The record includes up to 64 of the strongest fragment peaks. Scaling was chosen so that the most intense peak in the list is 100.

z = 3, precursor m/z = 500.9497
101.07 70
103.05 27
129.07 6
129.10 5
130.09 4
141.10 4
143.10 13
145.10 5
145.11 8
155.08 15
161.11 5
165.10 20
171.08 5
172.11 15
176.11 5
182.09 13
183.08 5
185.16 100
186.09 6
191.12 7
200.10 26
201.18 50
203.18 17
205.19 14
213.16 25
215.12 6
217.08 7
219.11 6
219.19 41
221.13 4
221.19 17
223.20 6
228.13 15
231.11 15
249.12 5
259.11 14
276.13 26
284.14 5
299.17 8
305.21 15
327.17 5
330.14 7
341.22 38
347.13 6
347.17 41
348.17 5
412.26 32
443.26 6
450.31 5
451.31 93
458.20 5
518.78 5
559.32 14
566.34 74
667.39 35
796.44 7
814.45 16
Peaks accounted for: y1 451.31, y2 566.34, y3 667.39, y4 814.45, b2 213.16, b3 341.22, b4 412.26, b5 559.32, y4-H2O 796.44, a2 185.16, int. QA-CO 172.11, int. AF-CO 191.12, int. QA 200.10, int. TD 217.08, int. AF 219.11, int. FT-CO 221.13, int. VQ 228.13, int. FT-H2O 231.11, int. FT 249.12, int. FQ 276.13, int. VQA 299.17, int. QAF 347.17, imm. Q 101.07, tag ion 305.21
Best hit: LVQAFQFTDK(itraq8)
Assignment confidence: high, 99%
Close rivals: none found
Mods: an iTRAQ 8-plex tag on K10
Calculated monoisotopic mass: 1499.8291 Da
Share of listed intensity explained: 66%
Bond coverage: 8 of 9
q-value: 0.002
Measured neutral mass: 1499.827 Da
Order not fixed by the main ion series: L1-V2

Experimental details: For digestion, trypsin was used. Spectra were acquired on Q Exactive.